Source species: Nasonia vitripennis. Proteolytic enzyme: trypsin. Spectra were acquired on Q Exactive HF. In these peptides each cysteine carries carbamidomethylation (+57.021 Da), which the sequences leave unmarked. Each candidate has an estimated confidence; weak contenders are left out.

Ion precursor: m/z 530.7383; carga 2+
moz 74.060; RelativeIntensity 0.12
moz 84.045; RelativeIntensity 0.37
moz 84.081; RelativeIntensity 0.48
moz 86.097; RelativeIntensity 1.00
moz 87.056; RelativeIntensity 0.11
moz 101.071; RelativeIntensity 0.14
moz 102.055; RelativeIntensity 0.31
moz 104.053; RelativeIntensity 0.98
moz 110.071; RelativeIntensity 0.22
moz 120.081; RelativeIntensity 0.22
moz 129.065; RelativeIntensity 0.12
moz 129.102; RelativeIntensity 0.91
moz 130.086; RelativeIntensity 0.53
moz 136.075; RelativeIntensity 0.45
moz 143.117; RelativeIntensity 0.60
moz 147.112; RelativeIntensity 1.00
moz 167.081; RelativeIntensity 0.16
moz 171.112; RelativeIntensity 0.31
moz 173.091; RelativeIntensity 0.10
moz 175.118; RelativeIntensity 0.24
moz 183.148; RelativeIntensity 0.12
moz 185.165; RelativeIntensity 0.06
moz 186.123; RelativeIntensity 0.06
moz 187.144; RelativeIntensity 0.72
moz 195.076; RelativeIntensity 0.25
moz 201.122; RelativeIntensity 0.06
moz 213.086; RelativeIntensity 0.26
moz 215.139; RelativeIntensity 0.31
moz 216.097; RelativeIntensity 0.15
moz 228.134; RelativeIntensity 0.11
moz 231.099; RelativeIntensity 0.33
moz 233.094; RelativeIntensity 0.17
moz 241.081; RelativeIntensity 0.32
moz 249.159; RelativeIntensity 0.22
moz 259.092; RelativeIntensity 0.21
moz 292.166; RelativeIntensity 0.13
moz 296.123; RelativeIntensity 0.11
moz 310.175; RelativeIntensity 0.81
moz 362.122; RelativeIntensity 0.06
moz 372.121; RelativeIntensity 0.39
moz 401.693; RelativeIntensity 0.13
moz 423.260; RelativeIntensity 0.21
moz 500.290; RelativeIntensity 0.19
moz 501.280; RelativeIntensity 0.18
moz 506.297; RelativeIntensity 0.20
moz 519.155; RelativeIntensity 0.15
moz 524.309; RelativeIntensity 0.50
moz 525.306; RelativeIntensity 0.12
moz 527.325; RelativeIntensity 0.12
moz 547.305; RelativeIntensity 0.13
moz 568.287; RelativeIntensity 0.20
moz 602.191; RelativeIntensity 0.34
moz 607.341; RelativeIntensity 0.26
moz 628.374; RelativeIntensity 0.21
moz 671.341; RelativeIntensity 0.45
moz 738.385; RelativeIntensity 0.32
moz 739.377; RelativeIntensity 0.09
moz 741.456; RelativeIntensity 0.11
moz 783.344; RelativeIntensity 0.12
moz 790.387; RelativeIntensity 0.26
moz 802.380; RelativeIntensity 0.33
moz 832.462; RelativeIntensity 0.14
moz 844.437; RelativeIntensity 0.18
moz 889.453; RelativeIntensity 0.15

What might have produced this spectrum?
EEMM[+15.9949]TLYK
P(correct): 99%

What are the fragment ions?
y1 +K: 147.112
y2 +Y: 310.175
y3 +L: 423.260
y4 +T: 524.309
y5 +M[+15.9949]: 671.341
y6 +M: 802.380
y6^2: 401.693
b2 +EE: 259.092
y1-H2O: 129.102
y1-NH3: 130.086
y2-H2O: 292.166
y4-H2O: 506.297
y5-CH4SO: 607.341
y6-CH4SO: 738.385
b2-H2O: 241.081
b3-H2O: 372.121
b4-H2O: 519.155
a1: 102.055
a2: 231.099
internal-TL-CO: 187.144
internal-TL: 215.139
T immonium: 74.060
E-H2O immonium: 84.045
K-NH3 immonium: 84.081
L/I immonium: 86.097
M immonium: 104.053
Y immonium: 136.075

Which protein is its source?
Uncharacterized protein (A0A7M7TCF4), residues 114 to 121.